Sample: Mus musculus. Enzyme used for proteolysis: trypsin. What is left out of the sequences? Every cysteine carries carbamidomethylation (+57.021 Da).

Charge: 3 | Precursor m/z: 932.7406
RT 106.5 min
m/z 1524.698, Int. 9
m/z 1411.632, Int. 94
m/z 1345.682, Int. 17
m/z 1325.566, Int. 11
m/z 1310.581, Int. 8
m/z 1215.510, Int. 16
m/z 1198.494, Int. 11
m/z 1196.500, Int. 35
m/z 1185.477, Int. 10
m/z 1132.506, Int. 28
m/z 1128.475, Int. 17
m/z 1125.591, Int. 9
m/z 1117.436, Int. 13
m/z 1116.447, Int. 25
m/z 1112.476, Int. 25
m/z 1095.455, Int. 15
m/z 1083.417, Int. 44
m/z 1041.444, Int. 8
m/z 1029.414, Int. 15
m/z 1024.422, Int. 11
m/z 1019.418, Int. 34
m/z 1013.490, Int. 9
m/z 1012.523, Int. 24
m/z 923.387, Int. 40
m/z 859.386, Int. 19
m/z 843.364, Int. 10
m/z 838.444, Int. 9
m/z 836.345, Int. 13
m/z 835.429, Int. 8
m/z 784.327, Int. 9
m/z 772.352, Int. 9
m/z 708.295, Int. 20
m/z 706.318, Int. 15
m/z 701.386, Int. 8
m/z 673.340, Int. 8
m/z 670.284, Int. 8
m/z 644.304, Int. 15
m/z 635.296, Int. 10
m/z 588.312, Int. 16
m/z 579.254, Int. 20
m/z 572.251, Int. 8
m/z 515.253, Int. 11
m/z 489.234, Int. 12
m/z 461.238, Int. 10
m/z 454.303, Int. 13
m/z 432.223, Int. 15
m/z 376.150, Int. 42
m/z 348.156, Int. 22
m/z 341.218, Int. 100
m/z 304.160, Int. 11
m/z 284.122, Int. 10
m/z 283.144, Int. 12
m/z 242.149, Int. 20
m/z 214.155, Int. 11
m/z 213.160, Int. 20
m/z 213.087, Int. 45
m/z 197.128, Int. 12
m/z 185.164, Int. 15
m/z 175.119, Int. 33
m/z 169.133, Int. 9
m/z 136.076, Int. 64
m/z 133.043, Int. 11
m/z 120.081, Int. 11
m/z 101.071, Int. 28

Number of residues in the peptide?
Length: 23 residues.

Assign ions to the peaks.
imm(Y) 136.076 | y8 1083.417 | int(PDY) 376.150 | y7 923.387 | y9 1196.500 | y8-CH4SO 1019.418 | y1 175.119 | imm(Q) 101.071 | y9-CH4SO 1132.506 | b10 1112.476 | y4 579.254 | y5 708.295 | y7-CH4SO 859.386 | y3 432.223 | b10-NH3 1095.455 | int(PDYI) 489.234 | a2 283.144 | y2 304.160 | imm(F) 120.081 | imm(C(cam)) 133.043 | b9-NH3 1024.422 | y4-CH4SO 515.253 | int(APD) 284.122 | y6-CH4SO 772.352 | b9 1041.444

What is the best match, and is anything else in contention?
{"YFNAGQTCVAPDYILCSQEM(+15.99)QER": "almost certain, 99%"}
Looks chimeric with: NWRDPDQTDGPGLGYLSSHIANVER (3+, m/z 933.11): y5 588.312 | y10 1125.591 | b9 1128.475 | y12 1345.682